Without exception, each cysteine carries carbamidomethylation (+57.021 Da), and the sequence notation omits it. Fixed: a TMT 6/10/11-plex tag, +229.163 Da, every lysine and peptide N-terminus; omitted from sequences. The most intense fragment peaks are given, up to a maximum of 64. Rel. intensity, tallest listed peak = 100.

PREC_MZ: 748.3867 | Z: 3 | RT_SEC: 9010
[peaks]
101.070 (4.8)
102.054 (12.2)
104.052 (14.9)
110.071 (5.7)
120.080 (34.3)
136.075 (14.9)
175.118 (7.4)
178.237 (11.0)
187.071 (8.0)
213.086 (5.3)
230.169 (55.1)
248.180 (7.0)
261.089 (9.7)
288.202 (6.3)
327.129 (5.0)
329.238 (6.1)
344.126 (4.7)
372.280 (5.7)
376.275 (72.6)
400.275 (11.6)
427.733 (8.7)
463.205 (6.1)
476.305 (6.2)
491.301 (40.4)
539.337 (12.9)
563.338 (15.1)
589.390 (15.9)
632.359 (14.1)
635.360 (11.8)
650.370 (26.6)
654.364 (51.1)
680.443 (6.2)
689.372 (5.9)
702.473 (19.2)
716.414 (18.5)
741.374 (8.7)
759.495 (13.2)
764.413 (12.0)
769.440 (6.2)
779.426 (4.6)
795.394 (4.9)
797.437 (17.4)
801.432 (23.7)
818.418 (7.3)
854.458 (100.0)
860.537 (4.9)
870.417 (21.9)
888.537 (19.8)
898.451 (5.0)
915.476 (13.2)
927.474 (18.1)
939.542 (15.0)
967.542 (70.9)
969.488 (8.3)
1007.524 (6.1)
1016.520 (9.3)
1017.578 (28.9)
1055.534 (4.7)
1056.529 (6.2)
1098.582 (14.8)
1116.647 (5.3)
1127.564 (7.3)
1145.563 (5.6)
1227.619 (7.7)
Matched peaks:
376.275,y_1 +K
491.301,y_2 +D
654.364,y_3 +Y
801.432,y_4 +F
915.476,y_5 +N
1016.520,y_6 +T
1145.563,y_7 +E
400.275,b_2 +GI
563.338,b_3 +Y
650.370,b_4 +S
797.437,b_5 +F
854.458,b_6 +G
967.542,b_7 +L
1098.582,b_8 +M
1227.619,b_9 +E
898.451,y_5-17
1127.564,y_7-18
632.359,b_4-18
779.426,b_5-18
372.280,a_2
769.440,a_5
939.542,a_7
261.089,int. ME
102.054,imm(E)
104.052,imm(M)
120.080,imm(F)
136.075,imm(Y)
230.169,whole tag
Peptide: GIYSFGLMETNFYDK
Estimated probability: 0.99
Formula: C99[13C]8H157N19[15N]2O29S; Theoretical neutral mass: 2242.1386 Da; Taxon: Felis catus; Precursor neutral mass: 2242.138 Da; Order taken from the database: G1-I2

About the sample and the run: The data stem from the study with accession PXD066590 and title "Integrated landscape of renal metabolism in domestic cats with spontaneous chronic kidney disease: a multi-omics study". The biological source of the sample is Felis catus. Sample conditions: material: kidney cortex. Digestion protease: trypsin. Instrument | Orbitrap Fusion Lumos.